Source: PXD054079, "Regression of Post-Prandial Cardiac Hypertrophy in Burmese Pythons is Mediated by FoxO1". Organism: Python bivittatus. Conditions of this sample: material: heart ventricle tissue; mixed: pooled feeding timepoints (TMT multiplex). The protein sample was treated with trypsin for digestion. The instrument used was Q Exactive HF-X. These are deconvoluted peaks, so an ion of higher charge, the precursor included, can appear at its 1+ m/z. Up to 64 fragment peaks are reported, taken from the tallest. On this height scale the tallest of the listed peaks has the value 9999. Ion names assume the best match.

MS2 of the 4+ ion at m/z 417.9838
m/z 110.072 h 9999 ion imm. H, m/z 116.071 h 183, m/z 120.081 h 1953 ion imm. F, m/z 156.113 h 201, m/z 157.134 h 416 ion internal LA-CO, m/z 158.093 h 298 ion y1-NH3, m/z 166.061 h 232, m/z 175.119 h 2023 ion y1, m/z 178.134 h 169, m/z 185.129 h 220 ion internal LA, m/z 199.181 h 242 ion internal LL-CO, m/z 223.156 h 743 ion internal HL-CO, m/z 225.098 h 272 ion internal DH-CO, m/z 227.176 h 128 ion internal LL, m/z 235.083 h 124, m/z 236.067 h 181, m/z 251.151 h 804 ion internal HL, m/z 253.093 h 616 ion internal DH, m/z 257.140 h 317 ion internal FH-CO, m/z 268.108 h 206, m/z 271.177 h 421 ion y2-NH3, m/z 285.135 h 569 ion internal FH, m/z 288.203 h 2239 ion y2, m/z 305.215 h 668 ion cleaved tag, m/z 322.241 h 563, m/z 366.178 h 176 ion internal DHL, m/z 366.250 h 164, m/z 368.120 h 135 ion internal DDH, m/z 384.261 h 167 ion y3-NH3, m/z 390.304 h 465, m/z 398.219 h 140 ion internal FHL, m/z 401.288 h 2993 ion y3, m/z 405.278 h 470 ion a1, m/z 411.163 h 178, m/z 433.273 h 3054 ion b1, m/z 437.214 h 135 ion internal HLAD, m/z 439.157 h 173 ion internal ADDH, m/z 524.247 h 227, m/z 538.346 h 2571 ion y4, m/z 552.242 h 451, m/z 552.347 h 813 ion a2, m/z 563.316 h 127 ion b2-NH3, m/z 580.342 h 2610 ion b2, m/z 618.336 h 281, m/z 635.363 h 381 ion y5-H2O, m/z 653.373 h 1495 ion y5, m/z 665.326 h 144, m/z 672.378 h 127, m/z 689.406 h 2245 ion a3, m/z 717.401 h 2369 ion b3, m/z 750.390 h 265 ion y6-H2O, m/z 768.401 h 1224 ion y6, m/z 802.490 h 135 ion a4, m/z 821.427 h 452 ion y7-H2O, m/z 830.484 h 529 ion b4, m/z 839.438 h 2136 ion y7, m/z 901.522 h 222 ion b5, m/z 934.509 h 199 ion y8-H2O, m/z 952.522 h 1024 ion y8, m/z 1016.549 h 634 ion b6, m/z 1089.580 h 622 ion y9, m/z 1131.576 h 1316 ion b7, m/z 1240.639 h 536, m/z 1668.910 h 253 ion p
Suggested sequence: [+304.2071]-QFHLADDHLLR [99%]
Precursor mass error: -0.4 ppm
Bond coverage: 10 of 10
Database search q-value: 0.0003
Protein match: 1,4-alpha-glucan-branching enzyme-like (LOC103054599, A0A9F2R3F0)
Residues: 26-36
Precursor neutral mass: 1667.906 Da